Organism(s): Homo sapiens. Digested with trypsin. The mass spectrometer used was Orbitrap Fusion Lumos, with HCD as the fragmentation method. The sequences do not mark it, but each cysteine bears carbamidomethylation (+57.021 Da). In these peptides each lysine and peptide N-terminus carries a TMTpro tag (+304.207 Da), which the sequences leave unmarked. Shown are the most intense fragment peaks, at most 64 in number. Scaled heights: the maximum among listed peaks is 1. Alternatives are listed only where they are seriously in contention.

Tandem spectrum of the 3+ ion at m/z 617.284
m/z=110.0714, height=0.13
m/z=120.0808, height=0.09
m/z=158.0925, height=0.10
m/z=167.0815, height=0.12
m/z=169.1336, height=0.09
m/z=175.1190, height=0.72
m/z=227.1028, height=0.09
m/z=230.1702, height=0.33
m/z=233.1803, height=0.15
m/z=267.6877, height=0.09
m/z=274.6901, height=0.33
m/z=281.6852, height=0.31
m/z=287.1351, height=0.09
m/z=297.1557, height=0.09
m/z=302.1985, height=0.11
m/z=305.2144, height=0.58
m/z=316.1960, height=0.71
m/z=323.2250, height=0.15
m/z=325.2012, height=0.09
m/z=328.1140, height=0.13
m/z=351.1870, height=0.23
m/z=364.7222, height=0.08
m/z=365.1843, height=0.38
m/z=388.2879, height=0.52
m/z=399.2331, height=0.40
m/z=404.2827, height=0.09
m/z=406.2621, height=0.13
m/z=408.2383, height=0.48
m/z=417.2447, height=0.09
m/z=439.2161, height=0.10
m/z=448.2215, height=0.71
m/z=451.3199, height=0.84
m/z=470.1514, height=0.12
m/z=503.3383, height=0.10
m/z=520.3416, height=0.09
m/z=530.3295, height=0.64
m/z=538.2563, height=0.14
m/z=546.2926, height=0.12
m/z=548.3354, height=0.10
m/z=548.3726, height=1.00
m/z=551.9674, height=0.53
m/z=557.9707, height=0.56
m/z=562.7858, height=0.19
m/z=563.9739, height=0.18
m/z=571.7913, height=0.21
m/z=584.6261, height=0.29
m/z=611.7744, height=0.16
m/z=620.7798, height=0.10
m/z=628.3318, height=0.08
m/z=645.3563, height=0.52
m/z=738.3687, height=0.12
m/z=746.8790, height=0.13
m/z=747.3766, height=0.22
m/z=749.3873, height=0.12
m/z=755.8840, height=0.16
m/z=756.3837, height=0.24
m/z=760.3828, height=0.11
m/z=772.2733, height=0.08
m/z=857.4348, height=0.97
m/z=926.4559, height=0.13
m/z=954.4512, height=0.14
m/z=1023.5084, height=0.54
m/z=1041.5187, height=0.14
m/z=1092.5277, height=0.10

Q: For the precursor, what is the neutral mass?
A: Using (m/z − 1.00728) × 3, the mass is 1848.830 Da.

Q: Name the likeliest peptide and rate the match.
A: TRS[+79.9663]PS[+79.9663]PDDILER
Confidence: 0.99
Lower-ranked matches: none found

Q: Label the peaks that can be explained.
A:
y7+	857.4348
y1+	175.1190
b3-H3PO4++	316.1960
b5-H3PO4++	448.2215
y4+	530.3295
intact tag	305.2144
y9-H3PO4+	1023.5084
y5+	645.3563
y3-H2O+	399.2331
b3++	365.1843
b2++	281.6852
p-H3PO4+++	584.6261
b8-H3PO4++	611.7744
y8-H3PO4+	926.4559
b1+	406.2621
internal-PDD	328.1140
y6+	760.3828
y1-NH3+	158.0925
y3+	417.2447
y2-NH3+	287.1351
b4-H3PO4++	364.7222
y5-NH3+	628.3318